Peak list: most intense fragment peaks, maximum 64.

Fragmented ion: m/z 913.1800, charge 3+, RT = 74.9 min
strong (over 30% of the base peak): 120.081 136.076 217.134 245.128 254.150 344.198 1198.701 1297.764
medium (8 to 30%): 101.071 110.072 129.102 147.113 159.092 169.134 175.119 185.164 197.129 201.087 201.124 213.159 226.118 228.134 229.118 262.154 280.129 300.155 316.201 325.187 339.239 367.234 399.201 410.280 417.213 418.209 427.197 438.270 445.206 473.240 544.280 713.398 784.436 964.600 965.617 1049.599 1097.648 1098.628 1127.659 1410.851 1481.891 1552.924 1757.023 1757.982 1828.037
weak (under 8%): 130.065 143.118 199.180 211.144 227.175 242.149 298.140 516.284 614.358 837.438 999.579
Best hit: EAPFVPVGIAGFAAIVAYGLYKLKSR (fairly high)
Chemical formula: C132H205N31O32
Calculated mass: 2736.5367 Da
Cleavages seen: 16 of 25
From protein: HIG1 domain family member 1A, mitochondrial (HIGD1A, Q9Y241)
Residues: 26-51
Species: Homo sapiens
Residues whose order the peaks leave open: E1-A2, P6-V7, G8-I9, G11-F12, G19-K24
Identified fragments:
- 175.119: y1
- 262.154: y2
- 964.600: y8
- 1127.659: y9
- 1198.701: y10
- 1297.764: y11
- 1410.851: y12
- 1481.891: y13
- 1552.924: y14
- 1757.023: y16
- 1828.037: y17
- 999.579: y19^2
- 1097.648: y21^2
- 201.087: b2
- 298.140: b3
- 445.206: b4
- 544.280: b5
- 245.128: y2-NH3
- 280.129: b3-H2O
- 427.197: b4-H2O
- 417.213: a4
- 516.284: a5
- 169.134: int(VP-CO)
- 185.164: int(IV-CO)
- 197.129: int(VP)
- 213.159: int(IV)
- 242.149: int(GIA)
- 254.150: int(PVG)
- 344.198: int(PFV)
- 367.234: int(PVGI)
- 438.270: int(PVGIA)
- 120.081: immonium F
- 136.076: immonium Y

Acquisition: Species of origin: Homo sapiens. Conditions of this sample: material: ejaculated spermatozoa. Digest: trypsin. MS/MS fragmentation: HCD.